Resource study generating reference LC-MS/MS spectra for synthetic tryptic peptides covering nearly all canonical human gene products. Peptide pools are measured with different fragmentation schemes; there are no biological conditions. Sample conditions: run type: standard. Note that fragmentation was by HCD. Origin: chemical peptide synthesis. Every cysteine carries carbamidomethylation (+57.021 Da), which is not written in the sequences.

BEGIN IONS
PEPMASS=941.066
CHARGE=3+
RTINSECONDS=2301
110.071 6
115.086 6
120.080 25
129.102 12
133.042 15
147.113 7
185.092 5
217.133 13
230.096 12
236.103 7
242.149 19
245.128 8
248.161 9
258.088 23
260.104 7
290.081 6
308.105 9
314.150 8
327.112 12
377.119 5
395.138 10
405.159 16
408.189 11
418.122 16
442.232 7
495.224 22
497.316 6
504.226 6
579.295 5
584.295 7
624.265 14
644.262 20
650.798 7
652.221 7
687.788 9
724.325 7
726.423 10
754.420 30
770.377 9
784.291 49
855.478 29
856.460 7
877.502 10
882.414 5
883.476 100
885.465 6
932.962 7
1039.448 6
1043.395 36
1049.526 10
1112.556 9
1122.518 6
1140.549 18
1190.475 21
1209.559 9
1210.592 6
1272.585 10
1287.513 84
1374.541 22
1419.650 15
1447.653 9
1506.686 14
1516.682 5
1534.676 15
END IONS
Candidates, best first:
* IQVRQEEPCCFSPFCVCESCTK: 99%
Modifications: only the fixed ones; Elemental formula: C116H181N33O39S5; Observed mass: 2820.176 Da; Residues whose order the peaks leave open: I1-Q2, V3-R4, Q5-E6, P8-C9, C15-V16
Interpreted peaks:
immonium F: 120.080
y1-H2O: 129.102
immonium C(cam): 133.042
y1: 147.113
internal SP: 185.092
internal PF-CO: 217.133
internal PC-CO: 230.096
b2: 242.149
internal PF: 245.128
y2: 248.161
internal PC: 258.088
internal CV: 260.104
internal CE: 290.081
internal CF: 308.105
internal CFS: 395.138
internal PFC: 405.159
y3: 408.189
internal PCC: 418.122
b7++: 442.232
y4: 495.224
b4: 497.316
internal PFCV: 504.226
y5: 624.265
y10++: 644.262
b10++: 650.798
internal PCCFS: 652.221
y11++: 687.788
b11++: 724.325
a6: 726.423
b6: 754.420
y6: 784.291
b7: 883.476
y8: 1043.395
a9: 1112.556
b9-H2O: 1122.518
b9: 1140.549
y9: 1190.475
y10: 1287.513
y11: 1374.541
a11: 1419.650
b11: 1447.653
a12: 1506.686
b12-H2O: 1516.682
b12: 1534.676